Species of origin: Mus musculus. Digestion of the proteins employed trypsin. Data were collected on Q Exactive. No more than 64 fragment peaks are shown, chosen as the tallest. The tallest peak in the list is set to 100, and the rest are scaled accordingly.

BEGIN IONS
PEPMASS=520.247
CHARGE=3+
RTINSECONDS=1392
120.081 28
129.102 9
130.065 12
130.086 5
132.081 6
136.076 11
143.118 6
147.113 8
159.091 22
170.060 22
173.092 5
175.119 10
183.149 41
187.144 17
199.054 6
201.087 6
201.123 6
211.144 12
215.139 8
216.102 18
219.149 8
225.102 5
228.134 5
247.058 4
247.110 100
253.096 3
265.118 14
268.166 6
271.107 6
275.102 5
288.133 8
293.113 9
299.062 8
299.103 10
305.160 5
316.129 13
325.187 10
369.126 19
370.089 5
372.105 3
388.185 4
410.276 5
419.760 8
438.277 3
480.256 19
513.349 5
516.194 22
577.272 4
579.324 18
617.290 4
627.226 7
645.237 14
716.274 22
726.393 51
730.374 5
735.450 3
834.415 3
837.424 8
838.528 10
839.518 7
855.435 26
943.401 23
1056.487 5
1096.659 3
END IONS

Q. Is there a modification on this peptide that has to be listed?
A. Yes, the peptide bears cysteinylation on C12.

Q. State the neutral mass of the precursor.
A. 1557.719 Da, from (m/z − 1.00728) × 3.

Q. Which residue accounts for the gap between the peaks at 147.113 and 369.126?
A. Spacing 222.013 -> cysteine (C) with cysteinylation, residue mass 222.013.

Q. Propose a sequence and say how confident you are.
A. EYLPIGGLAEFC[Cysteinyl]K
Probability correct: 90%
Not ruled out: none close

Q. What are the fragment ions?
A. immonium F at 120.081, y(1)-H2O at 129.102, y(1)-NH3 at 130.086, immonium Y at 136.076, y(1) at 147.113, int(IGG) at 228.134, a(2) at 265.118, int(PIG) at 268.166, b(2)-H2O at 275.102, b(2) at 293.113, int(PIGG) at 325.187, y(2) at 369.126, b(3)-H2O at 388.185, y(3) at 516.194, y(10)++ at 577.272, y(4)-H2O at 627.226, y(4) at 645.237, y(5) at 716.274, b(7) at 730.374, y(8) at 943.401, y(9) at 1056.487